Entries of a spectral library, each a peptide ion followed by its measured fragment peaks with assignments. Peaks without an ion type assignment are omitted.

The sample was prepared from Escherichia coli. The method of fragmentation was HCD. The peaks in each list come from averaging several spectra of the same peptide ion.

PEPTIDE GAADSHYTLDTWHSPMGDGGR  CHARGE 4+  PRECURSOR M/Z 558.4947
	101.07: 1000 "a2+"
	110.07: 611 "imm(H)"
	129.07: 454 "b2+"
	136.08: 236 "imm(Y)"
	159.09: 209 "imm(W)"
	175.12: 316 "y1+"
	272.14: 77 "y3-NH3+"
	289.16: 337 "y3+"
	448.20: 165 "y9-H2O++"
	457.20: 110 "y9++"
	461.21: 149 "y5+"
	600.76: 210 "y11++"
	658.28: 169 "y12++"
	689.30: 691 "y7+"
	701.64: 274 "y19+++"
	765.35: 95 "y14++"
	776.34: 523 "y8+"
	838.37: 36 "y15-NH3++"
	846.88: 39 "y15++"
	913.39: 180 "y9+"
P(correct): 99%